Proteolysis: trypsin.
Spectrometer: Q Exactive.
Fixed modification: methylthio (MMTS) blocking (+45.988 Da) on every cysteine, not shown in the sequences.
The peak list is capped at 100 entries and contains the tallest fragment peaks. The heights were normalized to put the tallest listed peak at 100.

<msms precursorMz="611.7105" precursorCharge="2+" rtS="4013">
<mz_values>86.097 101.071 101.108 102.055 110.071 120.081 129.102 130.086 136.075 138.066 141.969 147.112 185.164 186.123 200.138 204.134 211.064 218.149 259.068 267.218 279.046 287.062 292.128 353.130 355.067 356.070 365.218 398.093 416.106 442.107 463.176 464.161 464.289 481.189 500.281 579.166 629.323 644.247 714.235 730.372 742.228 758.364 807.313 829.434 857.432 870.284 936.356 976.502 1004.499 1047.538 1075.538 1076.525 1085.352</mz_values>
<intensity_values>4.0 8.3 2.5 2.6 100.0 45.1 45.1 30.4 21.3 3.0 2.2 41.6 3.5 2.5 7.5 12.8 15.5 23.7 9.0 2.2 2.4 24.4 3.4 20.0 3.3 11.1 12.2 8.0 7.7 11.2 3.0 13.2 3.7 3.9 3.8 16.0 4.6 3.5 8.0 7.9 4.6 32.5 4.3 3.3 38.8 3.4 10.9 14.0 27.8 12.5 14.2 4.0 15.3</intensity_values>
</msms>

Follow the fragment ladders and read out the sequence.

The neutral mass of the precursor (m/z 611.7105, 2+) is 1221.406 Da.

Take water plus a proton (19.018) as the start and read the y series from the C-terminus:
y1 147.112: +128.094 = K
y2 204.134: +57.022 = G
y3 353.130: +148.996 = C(+45.99)
y4 481.189: +128.059 = Q
y5 644.247: +163.058 = Y
y6 807.313: +163.066 = Y
y7 936.356: +129.043 = E
y8 1085.352: +148.996 = C(+45.99)
Beyond the last y ion, up to the whole peptide (MH+): 137.06 = H

b ions, from the N-terminus, starting at a proton (1.007):
b2 287.062: +286.055 = a gap consistent with C(+45.99) + H
b3 416.106: +129.044 = E
b4 579.166: +163.060 = Y
b5 742.228: +163.062 = Y
b6 870.284: +128.056 = Q
Difference between MH+ less water and the last b ion: 334.12 = an unassigned stretch

The matching peptide is HCEYYQCGK; 1221.408 Da is its calculated mass.

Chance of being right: 0.99
Peak assignments: 101.07 -> imm(Q), 101.11 -> imm(K), 102.06 -> imm(E), 110.07 -> imm(H), 129.10 -> y(1)-H2O+, 130.09 -> y(1)-NH3+, 136.08 -> imm(Y), 147.11 -> y(1)+, 186.12 -> y(2)-H2O+, 204.13 -> y(2)+, 259.07 -> a(2)+, 279.05 -> int. CE, 287.06 -> b(2)+, 292.13 -> int. YQ, 353.13 -> y(3)+, 398.09 -> b(3)-H2O+, 416.11 -> b(3)+, 442.11 -> int. CEY, 463.18 -> y(4)-H2O+, 464.16 -> y(4)-NH3+, 481.19 -> y(4)+, 579.17 -> b(4)+, 644.25 -> y(5)+, 714.24 -> a(5)+, 742.23 -> b(5)+, 807.31 -> y(6)+, 870.28 -> b(6)+, 936.36 -> y(7)+, 1085.35 -> y(8)+
Probable co-eluting peptide: RLTEEEVFAK/2 at m/z 611.33, with 218.15 -> y(2)+, 365.22 -> y(3)+, 464.29 -> y(4)+, 500.28 -> b(4)+, 629.32 -> b(5)+, 758.36 -> b(6)+, 857.43 -> b(7)+, 1004.50 -> b(8)+, 1075.54 -> b(9)+